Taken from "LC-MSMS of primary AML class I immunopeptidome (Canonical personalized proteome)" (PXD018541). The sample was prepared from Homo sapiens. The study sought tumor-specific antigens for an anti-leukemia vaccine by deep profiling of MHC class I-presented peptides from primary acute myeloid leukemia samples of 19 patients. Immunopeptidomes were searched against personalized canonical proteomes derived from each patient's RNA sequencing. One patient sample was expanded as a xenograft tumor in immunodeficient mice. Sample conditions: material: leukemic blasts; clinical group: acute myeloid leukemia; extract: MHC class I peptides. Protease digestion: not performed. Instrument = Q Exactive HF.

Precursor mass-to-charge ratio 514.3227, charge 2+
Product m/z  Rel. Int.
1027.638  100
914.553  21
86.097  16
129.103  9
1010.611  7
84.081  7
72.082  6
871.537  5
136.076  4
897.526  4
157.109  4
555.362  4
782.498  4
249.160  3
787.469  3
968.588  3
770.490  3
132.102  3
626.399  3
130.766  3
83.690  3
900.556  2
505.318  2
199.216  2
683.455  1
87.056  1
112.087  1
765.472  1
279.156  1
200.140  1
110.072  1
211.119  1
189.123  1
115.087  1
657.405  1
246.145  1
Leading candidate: RTLAIARNL 99%
PTMs: none
Calculated monoisotopic mass: 1026.6298 Da
Precursor error: +1.0 ppm
Intensity explained: 62%
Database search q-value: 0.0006
From protein: Perilipin-2 (PLIN2, Q99541)
Residues: 309-317
Species: Homo sapiens
Order not fixed by the main ion series: A4-I5
Peak assignments: y1+ at 132.102 | y2+ at 246.145 | y6+ at 657.405 | y7+ at 770.490 | y8+ at 871.537 | b5+ at 555.362 | b6+ at 626.399 | b7+ at 782.498 | b7-NH3+ at 765.472 | p-H2O++ at 505.318 | p+ at 1027.638 | L/I immonium at 86.097 | N immonium at 87.056 | R-NH3 immonium at 112.087